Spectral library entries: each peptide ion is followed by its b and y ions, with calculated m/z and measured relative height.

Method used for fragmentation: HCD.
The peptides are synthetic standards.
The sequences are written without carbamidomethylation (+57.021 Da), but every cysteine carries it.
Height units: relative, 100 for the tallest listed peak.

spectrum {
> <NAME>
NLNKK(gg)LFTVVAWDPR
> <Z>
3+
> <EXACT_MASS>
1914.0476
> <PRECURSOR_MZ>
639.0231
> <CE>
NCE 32
ProductMz  int (%)  Ion
175.119  8.0  y1
228.134  8.0  b2
272.172  100.0  y2
342.177  1.0  b3
387.199  1.0  y3
470.272  1.0  b4
537.309  1.0  b8^2
573.278  7.0  y4
586.843  2.0  b9^2
644.315  20.0  y5
712.410  3.0  b5
743.383  25.0  y6
825.494  3.0  b6
842.452  9.0  y7
844.468  2.0  y13^2
943.500  8.0  y8
972.562  4.0  b7
1073.610  2.0  b8
1090.568  3.0  y9
1172.679  2.0  b9
}

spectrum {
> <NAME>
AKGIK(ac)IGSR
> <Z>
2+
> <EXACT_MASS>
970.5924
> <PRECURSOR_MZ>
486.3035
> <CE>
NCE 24
ProductMz  int (%)  Ion
175.119  1.0  y1
200.139  30.0  b2
257.161  2.0  b3
319.172  9.0  y3
370.245  5.0  b4
386.737  2.0  y7^2
432.257  10.0  y4
450.785  21.0  y8^2
540.350  5.0  b5
602.362  23.0  y5
653.434  4.0  b6
715.446  6.0  y6
772.468  100.0  y7
}

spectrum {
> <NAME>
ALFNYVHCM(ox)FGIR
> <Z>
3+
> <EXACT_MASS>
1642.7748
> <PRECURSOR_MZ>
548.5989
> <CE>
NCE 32
ProductMz  int (%)  Ion
175.119  16.0  y1
185.128  40.0  b2
288.203  3.0  y2
332.197  1.0  b3
345.224  9.0  y3
400.183  4.0  y6^2
446.240  2.0  b4
468.713  63.0  y7^2
492.293  10.0  y4
518.247  29.0  y8^2
599.778  37.0  y9^2
639.328  9.0  y5
656.800  59.0  y10^2
708.372  1.0  b6
730.334  100.0  y11^2
786.876  4.0  y12^2
799.359  39.0  y6
936.418  53.0  y7
1035.486  14.0  y8
1198.550  5.0  y9
}

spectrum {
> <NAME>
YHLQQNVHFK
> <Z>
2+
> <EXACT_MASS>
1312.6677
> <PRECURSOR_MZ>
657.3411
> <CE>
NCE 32
ProductMz  int (%)  Ion
147.113  4.0  y1
294.181  19.0  y2
301.130  100.0  b2
414.214  29.0  b3
431.240  25.0  y3
507.280  1.0  y8^2
510.754  14.0  b8^2
530.309  5.0  y4
542.272  4.0  b4
575.809  48.0  y9^2
584.288  4.0  b9^2
644.352  6.0  y5
670.331  3.0  b5
772.410  9.0  y6
784.374  6.0  b6
883.442  32.0  b7
900.469  21.0  y7
1013.553  70.0  y8
1020.501  8.0  b8
1167.569  1.0  b9
}

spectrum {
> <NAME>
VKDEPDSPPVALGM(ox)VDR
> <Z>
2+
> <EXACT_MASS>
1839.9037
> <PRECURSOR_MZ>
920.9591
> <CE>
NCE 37
ProductMz  int (%)  Ion
175.119  54.6  y1
228.171  29.1  b2
290.146  8.1  y2
343.198  37.2  b3
389.214  9.3  y3
472.240  20.9  b4
487.260  3.5  y9^2
535.787  19.8  y10^2
569.293  3.5  b5
593.271  14.0  y5
653.338  2.3  b13^2
684.320  5.8  b6
685.343  3.5  y13^2
706.355  8.1  y6
771.352  5.8  b7
777.392  18.6  y7
868.405  2.3  b8
876.461  4.7  y8
973.514  18.6  y9
1064.526  3.5  b10
1070.566  27.9  y10
1135.563  2.3  b11
1157.598  14.0  y11
1272.625  3.5  y12
1305.668  100.0  b13
1369.678  17.4  y13
1551.772  7.0  b15
1613.748  2.3  y15
}

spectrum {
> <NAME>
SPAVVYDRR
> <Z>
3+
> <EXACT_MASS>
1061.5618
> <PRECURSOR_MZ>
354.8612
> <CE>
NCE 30
ProductMz  int (%)  Ion
166.114  24.0  y2^2
175.119  19.0  y1
185.092  7.0  b2
256.129  3.0  b3
305.159  4.0  y4^2
331.220  15.0  y2
354.693  18.0  y5^2
355.198  8.0  b4
404.227  39.0  y6^2
439.746  100.0  y7^2
446.247  1.0  y3
488.272  15.0  y8^2
609.310  4.0  y4
708.379  4.0  y5
}

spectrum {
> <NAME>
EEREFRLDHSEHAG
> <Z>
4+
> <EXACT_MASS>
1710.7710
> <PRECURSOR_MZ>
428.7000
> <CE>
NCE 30
ProductMz  int (%)  Ion
147.076  33.0  y2
250.609  4.0  y5^2
284.135  15.0  y3
319.138  7.0  y6^2
390.188  30.0  y10^3
404.863  14.0  b9^3
413.178  6.0  y4
415.194  12.0  b3
424.206  72.0  b6^2
433.194  4.0  y8^2
433.874  4.0  b10^3
476.888  8.0  b11^3
485.236  1.0  y12^3
500.210  27.0  y5
511.244  3.0  y9^2
522.575  26.0  b12^3
538.262  100.0  b8^2
544.236  21.0  b4
546.254  1.0  b13^3
606.791  12.0  b9^2
650.307  11.0  b10^2
691.305  1.0  b5
714.829  56.0  b11^2
1075.517  1.0  b8
}

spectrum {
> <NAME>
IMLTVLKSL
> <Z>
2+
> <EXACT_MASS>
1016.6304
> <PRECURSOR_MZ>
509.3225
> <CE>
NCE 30
ProductMz  int (%)  Ion
132.102  6.0  y1
219.134  13.0  y2
245.132  100.0  b2
330.718  1.0  y6^2
347.229  43.0  y3
358.216  10.0  b3
387.260  3.0  y7^2
443.775  8.0  b8^2
452.780  2.0  y8^2
459.264  4.0  b4
460.313  32.0  y4
558.332  7.0  b5
559.381  24.0  y5
660.429  56.0  y6
773.513  79.0  y7
886.543  6.0  b8
904.554  26.0  y8
}

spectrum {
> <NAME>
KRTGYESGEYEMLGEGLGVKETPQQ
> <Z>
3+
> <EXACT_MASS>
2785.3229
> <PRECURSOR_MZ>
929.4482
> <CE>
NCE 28
ProductMz  int (%)  Ion
147.076  51.0  y1
275.135  8.0  y2
285.203  4.0  b2
372.188  100.0  y3
473.235  14.0  y4
504.741  14.0  b9^2
586.273  18.0  b10^2
606.336  3.0  b5
650.794  71.0  b11^2
716.314  69.0  b12^2
730.373  33.0  y6
735.378  18.0  b6
772.856  59.0  b13^2
801.367  19.0  b14^2
822.410  3.0  b7
829.441  11.0  y7
865.888  39.0  b15^2
879.432  5.0  b8
886.463  62.0  y8
894.399  28.0  b16^2
950.941  22.0  b17^2
979.452  13.0  b18^2
999.547  13.0  y9
1008.474  21.0  b9
1028.986  14.0  b19^2
1056.568  32.0  y10
1093.033  4.0  b20^2
1157.555  13.0  b21^2
1171.538  6.0  b10
1172.536  6.0  y21^2
1185.611  11.0  y11
1208.078  36.0  b22^2
1242.632  31.0  y12
1300.580  14.0  b11
1320.634  14.0  b24^2
1355.717  6.0  y13
1431.621  7.0  b12
}

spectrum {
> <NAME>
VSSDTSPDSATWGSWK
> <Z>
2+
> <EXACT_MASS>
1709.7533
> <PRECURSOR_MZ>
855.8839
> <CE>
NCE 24
ProductMz  int (%)  Ion
147.113  3.0  y1
187.108  7.0  b2
333.192  4.0  y2
389.167  10.0  b4
420.224  4.0  y3
477.246  13.0  y4
490.214  11.0  b5
567.764  7.0  y10^2
577.246  15.0  b6
611.280  4.0  y11^2
661.804  2.0  y12^2
663.325  9.0  y5
762.834  12.0  y14^2
764.373  11.0  y6
789.326  2.0  b8
806.350  9.0  y15^2
835.410  6.0  y7
876.358  1.0  b9
922.442  6.0  y8
947.395  3.0  b10
1037.469  3.0  y9
1048.443  2.0  b11
1134.521  100.0  y10
1221.553  31.0  y11
1234.522  2.0  b12
1322.601  11.0  y12
1437.628  4.0  y13
1524.660  4.0  y14
1611.692  1.0  y15
}

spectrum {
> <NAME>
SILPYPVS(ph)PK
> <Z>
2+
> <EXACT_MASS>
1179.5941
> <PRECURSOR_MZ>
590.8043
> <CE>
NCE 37
ProductMz  int (%)  Ion
147.113  19.0  y1
201.123  100.0  b2
244.166  12.0  y2
411.164  6.0  y3
434.204  11.0  y7^2
510.232  2.0  y4
607.285  47.0  y5
770.445  19.0  b7
867.401  23.0  y7
980.485  5.0  y8
}